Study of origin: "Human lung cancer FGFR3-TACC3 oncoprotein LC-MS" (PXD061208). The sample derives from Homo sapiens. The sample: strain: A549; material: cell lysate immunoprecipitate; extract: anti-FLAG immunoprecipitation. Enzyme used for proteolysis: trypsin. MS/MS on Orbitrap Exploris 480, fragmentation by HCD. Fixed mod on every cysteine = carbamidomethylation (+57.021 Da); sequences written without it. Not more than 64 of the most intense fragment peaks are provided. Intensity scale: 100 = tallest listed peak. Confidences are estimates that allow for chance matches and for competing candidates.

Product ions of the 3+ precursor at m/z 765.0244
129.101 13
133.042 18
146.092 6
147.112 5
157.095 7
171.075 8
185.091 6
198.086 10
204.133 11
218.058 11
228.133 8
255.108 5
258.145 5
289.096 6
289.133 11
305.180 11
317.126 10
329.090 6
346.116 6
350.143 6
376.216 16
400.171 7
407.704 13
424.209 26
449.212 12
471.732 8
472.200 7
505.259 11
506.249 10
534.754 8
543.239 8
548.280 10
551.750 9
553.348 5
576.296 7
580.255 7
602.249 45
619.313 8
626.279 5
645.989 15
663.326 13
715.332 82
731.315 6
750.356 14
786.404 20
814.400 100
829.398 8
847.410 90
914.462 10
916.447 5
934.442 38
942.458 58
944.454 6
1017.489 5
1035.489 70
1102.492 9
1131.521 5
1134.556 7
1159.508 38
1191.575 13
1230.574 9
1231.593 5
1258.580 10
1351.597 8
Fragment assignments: 129.101 [y1-H2O], 133.042 [imm C(cam)], 147.112 [y1], 157.095 [GV internal], 185.091 [SP internal], 204.133 [y2], 218.058 [CG internal], 228.133 [VQ internal], 258.145 [GVT internal], 289.096 [QC internal], 305.180 [y3], 317.126 [CGV internal], 346.116 [QCG internal], 376.216 [y4], 407.704 [b7^2], 424.209 [y9^2], 471.732 [b8^2], 472.200 [PSSAE internal], 505.259 [y5], 543.239 [b9-NH3^2], 551.750 [b9^2], 576.296 [y6], 580.255 [b10^2], 602.249 [b5], 663.326 [y7], 715.332 [b6], 750.356 [y8], 786.404 [a7], 814.400 [b7], 829.398 [y9-H2O], 847.410 [y9], 914.462 [a8], 934.442 [y10], 942.458 [b8], 1035.489 [y11], 1102.492 [b9], 1131.521 [a10], 1134.556 [y12], 1159.508 [b10], 1191.575 [y13], 1230.574 [a11], 1258.580 [b11], 1351.597 [y14]
Candidates:
1. RQDSDLVQCGVTSPSSAEATGK	very strong, 99%
Matched intensity: 85%
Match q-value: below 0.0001
Source protein: Chromobox protein homolog 8 (CBX8, Q9HC52)
Precursor neutral mass: 2292.051 Da
Order not shown by the fragments: R1-D5